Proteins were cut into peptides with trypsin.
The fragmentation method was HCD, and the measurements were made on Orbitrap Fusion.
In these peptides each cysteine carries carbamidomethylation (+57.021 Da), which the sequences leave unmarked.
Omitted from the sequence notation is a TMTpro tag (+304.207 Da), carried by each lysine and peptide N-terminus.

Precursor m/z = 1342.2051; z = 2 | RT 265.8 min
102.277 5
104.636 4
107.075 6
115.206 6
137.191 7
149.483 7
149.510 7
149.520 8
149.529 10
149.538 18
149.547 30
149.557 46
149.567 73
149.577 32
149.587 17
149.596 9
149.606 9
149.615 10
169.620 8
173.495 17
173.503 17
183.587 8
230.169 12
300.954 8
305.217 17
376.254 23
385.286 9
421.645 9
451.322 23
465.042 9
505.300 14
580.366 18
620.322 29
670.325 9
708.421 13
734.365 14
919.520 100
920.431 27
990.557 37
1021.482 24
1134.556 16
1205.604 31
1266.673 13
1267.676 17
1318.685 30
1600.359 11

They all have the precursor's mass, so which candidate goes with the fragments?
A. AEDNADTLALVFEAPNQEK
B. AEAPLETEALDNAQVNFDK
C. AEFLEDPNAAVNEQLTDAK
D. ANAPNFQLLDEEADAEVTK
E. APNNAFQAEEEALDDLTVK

Candidate A: AEDNADTLALVFEAPNQEK. Ion matches (b and y): 15 for A, 3 for B, 3 for C, 2 for D and 2 for E.

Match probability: 99%
Annotated peaks: y_5+ = 919.520; y_6+ = 990.557; b_9+ = 1205.604; b_10+ = 1318.685; b_3+ = 620.322; b_6+ = 920.431; b_7+ = 1021.482; b_1+ = 376.254; y_1+ = 451.322; y_2+ = 580.366; cleaved tag = 305.217; y_8+ 13C = 1267.676; b_8+ = 1134.556; b_2+ = 505.300; b_4+ = 734.365; y_8+ = 1266.673; y_3+ = 708.421